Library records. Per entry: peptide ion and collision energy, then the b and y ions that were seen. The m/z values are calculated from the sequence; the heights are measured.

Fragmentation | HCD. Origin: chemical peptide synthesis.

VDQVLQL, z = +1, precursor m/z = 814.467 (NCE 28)
215.1026 4 b2
260.1605 11 y2
343.1612 100 b3
373.2445 11 y3
442.2296 53 b4
472.3130 2 y4
555.3137 29 b5
600.3715 2 y5
683.3723 12 b6

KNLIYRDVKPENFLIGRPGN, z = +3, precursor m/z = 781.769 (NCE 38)
133.0608 24 y1
190.0822 8 y2
243.1452 18 b2
287.1350 74 y3
356.2292 22 b3
437.2507 12 y8++
443.2361 10 y4
452.2560 8 b7++
469.3133 8 b4
500.2576 70 y5
565.8376 4 b9++
607.3198 4 y11++
613.3416 100 y6
614.3641 24 b10++
726.4257 74 y7
788.4777 6 b6
856.4656 26 y15++
873.4941 48 y8
903.5047 46 b7
937.9972 10 y16++
987.5370 38 y9
994.5392 10 y17++
1002.5731 54 b8
1051.0813 8 y18++
1108.1028 8 y19++
1116.5796 20 y10
1130.6681 50 b9
1213.6324 32 y11

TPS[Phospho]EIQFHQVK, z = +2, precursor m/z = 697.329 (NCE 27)
147.1128 33 y1
199.1077 47 b2
246.1812 32 y2
366.1061 5 b3
374.2398 37 y3
495.1487 14 b4
510.7130 7 b8++
511.2987 46 y4
514.7798 16 y8++
574.7422 43 b9++
598.2790 100 y9++
608.2327 26 b5
624.2764 31 b10++
646.8054 26 y10++
658.3671 70 y5
736.2913 18 b6
786.4257 94 y6
883.3597 8 b7
899.5098 38 y7
1020.4186 9 b8
1028.5524 53 y8
1148.4772 10 b9
1195.5507 20 y9
1247.5457 13 b10

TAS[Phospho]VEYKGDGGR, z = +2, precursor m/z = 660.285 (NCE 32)
173.0921 11 b2
175.1190 12 y1
289.1619 64 y3
295.1562 6 y6++
376.6879 18 y7++
404.1888 6 y4
441.2092 10 y8++
461.2103 78 y5
490.7434 29 y9++
589.3052 60 y6
752.3686 88 y7
881.4112 100 y8
980.4796 48 y9

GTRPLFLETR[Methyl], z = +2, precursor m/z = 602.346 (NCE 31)
159.0764 6 b2
189.1346 25 y1
290.1823 100 y2
315.1775 45 b3
393.2371 1 b7++
419.2249 3 y3
445.2607 10 y7++
457.7584 2 b8++
508.2822 2 b9++
523.3113 4 y8++
525.3143 2 b5
532.3090 7 y4
573.8351 2 y9++
672.3828 8 b6
679.3774 12 y5
785.4669 10 b7
792.4614 5 y6
889.5142 84 y7
914.5094 76 b8
1015.5571 12 b9

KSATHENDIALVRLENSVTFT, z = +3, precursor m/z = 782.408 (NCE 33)
120.0655 40 y1
216.1343 5 b2
267.1339 100 y2
368.1816 8 y3
384.6854 2 b7++
388.2191 7 b4
442.1989 47 b8++
498.7409 28 b9++
525.2780 25 b5
534.2595 27 b10++
590.8015 13 b11++
654.3206 19 b6
718.3862 12 b13++
768.3635 6 b7
774.9283 8 b14++
839.4496 34 b15++
896.4710 52 b16++
939.9871 96 b17++
989.5212 67 b18++
996.4745 8 b9
1040.0450 65 b19++
1067.5116 13 b10
1113.5793 8 b20++
1180.5957 5 b11

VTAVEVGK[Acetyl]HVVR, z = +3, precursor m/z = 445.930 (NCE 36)
175.1190 19 y1
201.1234 39 b2
255.6610 7 y4++
272.1605 10 b3
274.1874 14 y2
340.7137 5 y5++
369.2245 16 y6++
373.2558 17 y3
418.7587 17 y7++
483.2800 7 y8++
510.3147 40 y4
532.8142 6 y9++
568.3328 3 y10++
680.4202 11 y5
737.4417 100 y6
836.5101 56 y7
965.5527 60 y8
1064.6211 11 y9

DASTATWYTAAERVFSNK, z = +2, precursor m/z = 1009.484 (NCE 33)
147.1128 14 y1
187.0713 10 b2
261.1557 9 y2
274.1034 7 b3
348.1878 11 y3
375.1510 7 b4
495.2562 8 y4
547.2358 9 b6
643.3304 8 y11++
736.3701 10 y12++
750.4257 14 y6
786.8939 12 y13++
822.4125 8 y14++
872.9363 8 y15++
879.4683 9 y7
916.4523 8 y16++
950.5054 18 y8
951.9709 7 y17++
1021.5425 34 y9
1122.5902 70 y10
1285.6536 100 y11
1471.7328 60 y12
1572.7805 49 y13
1643.8176 12 y14

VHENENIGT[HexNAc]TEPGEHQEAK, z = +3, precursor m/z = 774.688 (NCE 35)
147.1128 6 y1
218.1499 4 y2
237.1346 67 b2
366.1772 47 b3
448.2170 20 y8++
475.2511 5 y4
480.2201 16 b4
609.2627 19 b5
612.3100 32 y5
723.3057 47 b6
836.3897 37 b7
893.4112 19 b8
895.4268 100 y8
1024.4694 6 y9
1125.5171 17 y10

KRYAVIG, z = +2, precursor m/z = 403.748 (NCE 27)
189.1234 28 y2
260.1555 1 b4++
285.2033 1 b2
309.6897 26 b5++
366.2318 22 b6++
519.3038 12 b4
618.3722 100 b5
678.3933 2 y6
731.4563 3 b6

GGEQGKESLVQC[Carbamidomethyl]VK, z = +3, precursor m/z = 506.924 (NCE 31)
115.0502 18 b2
147.1128 14 y1
244.0928 12 b3
246.1812 7 y2
267.6389 3 y4++
317.1731 14 y5++
372.1514 6 b4
387.1748 6 b8++
406.2119 30 y3
429.1729 2 b5
443.7169 2 b9++
534.2704 78 y4
545.7999 5 y9++
557.2678 5 b6
574.3106 33 y10++
633.3389 100 y5
638.3399 18 y11++
686.3104 9 b7
702.8612 8 y12++
731.3719 2 y13++
746.4229 13 y6
773.3424 33 b8
833.4550 15 y7
886.4265 30 b9
962.4976 11 y8
985.4949 2 b10
1147.6140 1 y10